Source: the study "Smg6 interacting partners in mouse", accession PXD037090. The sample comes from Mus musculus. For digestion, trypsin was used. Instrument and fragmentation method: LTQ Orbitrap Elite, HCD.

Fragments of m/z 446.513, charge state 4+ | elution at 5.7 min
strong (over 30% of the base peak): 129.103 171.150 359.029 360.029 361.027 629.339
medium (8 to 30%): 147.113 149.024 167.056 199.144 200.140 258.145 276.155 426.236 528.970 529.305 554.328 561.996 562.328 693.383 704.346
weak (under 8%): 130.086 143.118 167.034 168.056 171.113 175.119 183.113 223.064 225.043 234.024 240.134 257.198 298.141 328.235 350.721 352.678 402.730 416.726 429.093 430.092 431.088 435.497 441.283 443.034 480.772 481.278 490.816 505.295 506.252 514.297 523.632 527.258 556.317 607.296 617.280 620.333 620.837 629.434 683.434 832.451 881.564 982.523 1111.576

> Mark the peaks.
y1 (147.11) | y2 (276.16) | y4 (506.25) | y5 (607.30) | y6 (704.35) | y6^2+ (352.68) | y7 (832.45) | y7^2+ (416.73) | y8^2+ (480.77) | y11^2+ (629.34) | y12^2+ (693.38) | y13^3+ (505.30) | y14^3+ (528.97) | y15^3+ (562.00) | b2 (199.14) | y1-18 (129.10) | y1-17 (130.09) | y2-18 (258.15) | y11-18^2+ (620.33) | a2 (171.15) | PAE internal (298.14) | AKK internal (328.24) | KPAE internal (426.24) | PAEKK internal (554.33) | y8^2+ iso1 (481.28) | y14^3+ iso1 (529.31) | y15^3+ iso1 (562.33)

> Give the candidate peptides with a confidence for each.
VVAKKPAEKKPTTEEK (prob. 99%)

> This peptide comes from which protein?
Large ribosomal subunit protein uL4 (Rpl4, Q9D8E6), residues 400 to 415.

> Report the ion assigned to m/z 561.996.
The peak at m/z 561.996 is the ion y15^3+, which here means the last 15 residues (VAKKPAEKKPTTEEK), charge 3+.

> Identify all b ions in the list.
b2.

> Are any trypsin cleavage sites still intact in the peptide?
Yes; the enzyme missed 2, after K4 and K9.